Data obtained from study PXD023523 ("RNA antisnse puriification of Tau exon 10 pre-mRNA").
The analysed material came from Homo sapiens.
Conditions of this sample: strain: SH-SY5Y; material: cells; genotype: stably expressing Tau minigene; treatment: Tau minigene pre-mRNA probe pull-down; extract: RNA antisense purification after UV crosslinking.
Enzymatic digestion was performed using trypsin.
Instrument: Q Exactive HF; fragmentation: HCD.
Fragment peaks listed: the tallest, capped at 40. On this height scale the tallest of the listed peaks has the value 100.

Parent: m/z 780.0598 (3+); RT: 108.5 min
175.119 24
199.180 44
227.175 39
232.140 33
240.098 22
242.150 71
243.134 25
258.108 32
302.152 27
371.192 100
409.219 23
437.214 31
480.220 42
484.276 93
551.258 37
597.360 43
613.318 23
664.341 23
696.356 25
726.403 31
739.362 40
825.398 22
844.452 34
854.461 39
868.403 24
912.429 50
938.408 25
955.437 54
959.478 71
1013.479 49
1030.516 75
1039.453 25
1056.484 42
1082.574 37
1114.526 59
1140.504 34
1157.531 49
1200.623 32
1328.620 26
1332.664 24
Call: IQEIIEQLDVTTSEYEK[Carbamyl]EK
Chance of being right: 85%
Competing matches: none found
Modifications: carbamylation on K17
Chemical formula: C101H164N24O39
Calculated monoisotopic mass: 2337.1588 Da
Share of listed intensity explained: 54%
Bond coverage: 12 of 18
Protein match: 60 kDa heat shock protein, mitochondrial (HSPD1, P10809)
Organism: Homo sapiens
Observed mass: 2337.158 Da
Peaks accounted for:
175.119 24 ?
199.180 44 internal II-CO
227.175 39 internal II
232.140 33 ?
240.098 22 internal QE-H2O
242.150 71 b2
243.134 25 internal EI
258.108 32 internal QE
302.152 27 ?
371.192 100 b3
409.219 23 ?
437.214 31 ?
480.220 42 ?
484.276 93 b4
551.258 37 ?
597.360 43 b5
613.318 23 ?
664.341 23 ?
696.356 25 ?
726.403 31 b6
739.362 40 y5
825.398 22 ?
844.452 34 ?
854.461 39 b7
868.403 24 y6
912.429 50 ?
938.408 25 y7-NH3
955.437 54 y7
959.478 71 ?
1013.479 49 ?
1030.516 75 ?
1039.453 25 y8-NH3
1056.484 42 y8
1082.574 37 b9
1114.526 59 ?
1140.504 34 y9-NH3
1157.531 49 y9
1200.623 32 ?
1328.620 26 ?
1332.664 24 ?